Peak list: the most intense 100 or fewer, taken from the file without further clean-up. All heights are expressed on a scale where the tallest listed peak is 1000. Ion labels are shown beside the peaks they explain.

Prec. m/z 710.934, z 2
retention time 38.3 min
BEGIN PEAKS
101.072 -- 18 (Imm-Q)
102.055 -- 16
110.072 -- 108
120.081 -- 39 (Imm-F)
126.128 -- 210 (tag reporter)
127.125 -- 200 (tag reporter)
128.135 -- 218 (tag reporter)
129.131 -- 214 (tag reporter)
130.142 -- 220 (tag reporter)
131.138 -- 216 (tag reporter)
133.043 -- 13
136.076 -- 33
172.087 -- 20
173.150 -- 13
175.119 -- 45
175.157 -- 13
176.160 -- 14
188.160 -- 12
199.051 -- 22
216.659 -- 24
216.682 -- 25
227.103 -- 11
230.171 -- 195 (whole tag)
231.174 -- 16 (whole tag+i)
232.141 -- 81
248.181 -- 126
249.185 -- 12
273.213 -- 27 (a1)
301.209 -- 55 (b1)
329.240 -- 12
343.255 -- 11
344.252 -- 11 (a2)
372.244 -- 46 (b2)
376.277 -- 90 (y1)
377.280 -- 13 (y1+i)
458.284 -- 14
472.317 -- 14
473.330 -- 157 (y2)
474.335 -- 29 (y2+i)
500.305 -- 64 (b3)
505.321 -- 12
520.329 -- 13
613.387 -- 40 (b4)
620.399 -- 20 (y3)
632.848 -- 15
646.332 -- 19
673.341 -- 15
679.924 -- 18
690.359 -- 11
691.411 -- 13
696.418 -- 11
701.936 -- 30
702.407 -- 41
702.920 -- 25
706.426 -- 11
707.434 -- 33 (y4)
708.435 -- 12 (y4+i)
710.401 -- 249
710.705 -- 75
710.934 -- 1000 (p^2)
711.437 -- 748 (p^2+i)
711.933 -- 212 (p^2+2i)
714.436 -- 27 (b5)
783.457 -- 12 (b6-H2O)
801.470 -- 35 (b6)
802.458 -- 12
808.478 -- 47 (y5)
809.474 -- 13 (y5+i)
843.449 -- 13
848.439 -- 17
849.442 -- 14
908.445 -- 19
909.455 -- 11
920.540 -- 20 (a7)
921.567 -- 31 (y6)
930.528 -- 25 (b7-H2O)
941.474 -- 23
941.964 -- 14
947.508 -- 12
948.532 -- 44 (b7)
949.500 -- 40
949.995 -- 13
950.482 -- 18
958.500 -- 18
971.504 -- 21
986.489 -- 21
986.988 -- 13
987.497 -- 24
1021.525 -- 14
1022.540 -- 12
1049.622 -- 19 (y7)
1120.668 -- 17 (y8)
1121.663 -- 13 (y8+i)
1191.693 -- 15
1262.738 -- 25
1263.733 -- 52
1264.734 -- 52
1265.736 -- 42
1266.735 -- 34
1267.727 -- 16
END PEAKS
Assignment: [TMT6plex]-AAQLTSFPK[TMT6plex] (near certain)
Modified residues: a TMT 6/10/11-plex tag on the N-terminus and a TMT 6/10/11-plex tag on K9
Theoretical neutral mass: 1419.8491 Da
Share of listed intensity explained: 71%
Backbone bonds with an ion: 8 of 8
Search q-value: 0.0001
From protein: Pogo transposable element derived with ZNF domain (Pogz, A0ABK0LDR4)
Location: 564-572
Order not fixed by the main ion series: none

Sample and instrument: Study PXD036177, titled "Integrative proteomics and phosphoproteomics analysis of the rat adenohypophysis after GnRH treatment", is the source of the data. Species of origin: Rattus norvegicus. Proteolytic enzyme: trypsin. Spectra were recorded on Q Exactive HF using HCD fragmentation.